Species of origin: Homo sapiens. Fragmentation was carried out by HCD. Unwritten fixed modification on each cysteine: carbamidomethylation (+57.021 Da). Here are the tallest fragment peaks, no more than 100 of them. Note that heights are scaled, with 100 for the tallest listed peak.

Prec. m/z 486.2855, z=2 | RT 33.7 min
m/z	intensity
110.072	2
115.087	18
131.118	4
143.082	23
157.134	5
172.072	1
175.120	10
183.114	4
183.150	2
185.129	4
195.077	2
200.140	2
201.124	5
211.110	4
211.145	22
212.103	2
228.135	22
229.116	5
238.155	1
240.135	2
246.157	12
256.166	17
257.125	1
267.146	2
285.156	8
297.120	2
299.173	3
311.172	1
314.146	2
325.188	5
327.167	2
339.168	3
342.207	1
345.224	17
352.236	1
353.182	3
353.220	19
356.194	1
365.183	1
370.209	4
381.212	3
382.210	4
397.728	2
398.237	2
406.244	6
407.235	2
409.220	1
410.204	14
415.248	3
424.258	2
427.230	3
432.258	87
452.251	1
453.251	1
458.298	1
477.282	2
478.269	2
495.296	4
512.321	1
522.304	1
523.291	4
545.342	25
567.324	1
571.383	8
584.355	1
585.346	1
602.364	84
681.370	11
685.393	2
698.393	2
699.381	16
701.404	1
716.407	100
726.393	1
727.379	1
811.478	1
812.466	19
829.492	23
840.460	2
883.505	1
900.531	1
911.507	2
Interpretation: AALNGLSVAR
ID confidence: 0.99
Mods: none
Explained intensity: 80%
Bond coverage: 9 of 9
Species: Homo sapiens
Neutral mass: 970.556 Da
Peak assignments:
a_2: 115.087
b_2: 143.082
internal AL-CO: 157.134
internal NG: 172.072
y_1: 175.120
internal LS-H2O: 183.114
internal AL: 185.129
internal LN-CO: 200.140
internal LS: 201.124
internal LN: 228.135
b_3-H2O: 238.155
y_2: 246.157
b_3: 256.166
internal LNG: 285.156
internal ALN: 299.173
y_3: 345.224
b_4-NH3: 353.182
internal ALNG: 356.194
b_4: 370.209
y_8-H2O²⁺: 406.244
b_5-H2O: 409.220
b_5-NH3: 410.204
y_8²⁺: 415.248
b_5: 427.230
y_4: 432.258
precursor-H2O²⁺: 477.282
b_6-H2O: 522.304
b_6-NH3: 523.291
y_5: 545.342
y_6-H2O: 584.355
y_6: 602.364
y_7-H2O: 698.393
y_7-NH3: 699.381
y_7: 716.407
y_8-H2O: 811.478
y_8-NH3: 812.466
y_8: 829.492
y_9-NH3: 883.505
y_9: 900.531